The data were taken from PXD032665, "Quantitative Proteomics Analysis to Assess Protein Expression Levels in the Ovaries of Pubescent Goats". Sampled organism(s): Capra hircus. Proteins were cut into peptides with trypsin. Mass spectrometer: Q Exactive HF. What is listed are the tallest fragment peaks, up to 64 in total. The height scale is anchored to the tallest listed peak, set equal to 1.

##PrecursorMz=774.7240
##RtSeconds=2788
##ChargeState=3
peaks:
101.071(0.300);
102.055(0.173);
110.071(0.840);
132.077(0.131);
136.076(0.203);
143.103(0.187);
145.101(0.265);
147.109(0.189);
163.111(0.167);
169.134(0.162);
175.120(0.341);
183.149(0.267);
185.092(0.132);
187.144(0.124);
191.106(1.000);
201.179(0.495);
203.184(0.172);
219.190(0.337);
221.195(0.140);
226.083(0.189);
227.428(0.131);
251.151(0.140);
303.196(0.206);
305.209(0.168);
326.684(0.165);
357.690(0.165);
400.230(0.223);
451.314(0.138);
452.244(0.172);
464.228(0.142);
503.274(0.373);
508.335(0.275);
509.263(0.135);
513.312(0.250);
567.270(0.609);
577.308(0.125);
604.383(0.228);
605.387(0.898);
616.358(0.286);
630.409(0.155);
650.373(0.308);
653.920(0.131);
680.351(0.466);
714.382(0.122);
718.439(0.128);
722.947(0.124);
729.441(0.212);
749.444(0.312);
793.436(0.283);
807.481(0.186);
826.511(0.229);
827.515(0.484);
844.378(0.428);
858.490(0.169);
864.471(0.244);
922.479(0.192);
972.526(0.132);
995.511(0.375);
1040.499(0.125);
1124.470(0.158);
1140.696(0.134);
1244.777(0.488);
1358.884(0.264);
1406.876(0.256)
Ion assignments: 110.071 = H immonium; 567.270 = b2; 680.351 = b3; 503.274 = b2-CH4SO; 175.120 = y1; 650.373 = y6-CH4SO; 101.071 = Q immonium; 616.358 = b3-CH4SO; 793.436 = b4; 513.312 = y5-CH4SO; 400.230 = y4-CH4SO; 729.441 = b4-CH4SO; 922.479 = b5; 102.055 = E immonium; 452.244 = b1; 305.209 = whole tag; 357.690 = y6++; 464.228 = y4; 972.526 = b6-CH4SO; 577.308 = y5
Candidate sequences: {"[+304.2054]-M[+15.9949]DILENQVMDVHLAM[+15.9949]AR": "99%"}
Formula: C90[13C]7H164N27[15N]O31S3 | Error: +0.7 ppm | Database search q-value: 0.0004